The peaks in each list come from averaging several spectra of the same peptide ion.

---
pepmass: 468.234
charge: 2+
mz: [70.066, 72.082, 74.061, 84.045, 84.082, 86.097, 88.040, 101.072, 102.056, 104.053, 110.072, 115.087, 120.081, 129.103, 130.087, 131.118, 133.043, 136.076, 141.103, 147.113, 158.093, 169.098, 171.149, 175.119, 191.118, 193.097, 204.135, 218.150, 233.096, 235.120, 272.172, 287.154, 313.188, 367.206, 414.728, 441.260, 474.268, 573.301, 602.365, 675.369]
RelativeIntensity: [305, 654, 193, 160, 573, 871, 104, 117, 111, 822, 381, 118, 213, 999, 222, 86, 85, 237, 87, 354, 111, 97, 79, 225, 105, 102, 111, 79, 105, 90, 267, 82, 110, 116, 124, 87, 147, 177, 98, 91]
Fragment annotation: 175.119 -> y(1) +R; 474.268 -> y(4) +DAL; 602.365 -> y(5) +K; 367.206 -> y(6)^2 +M; 158.093 -> y(1)-NH3; 84.082 -> imm K-NH3; 86.097 -> imm L/I; 88.040 -> imm D; 104.053 -> imm M
Candidate sequences:
1) SDMKDALR - 0.99
Modified residues: none | Formula: C37H66N12O14S | Calculated monoisotopic mass: 934.4542 Da | Share of listed intensity explained: 34% | Bonds covered: 4 of 7 | Taxon: Escherichia coli

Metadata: Source organism: Escherichia coli. Fragmentation used: HCD.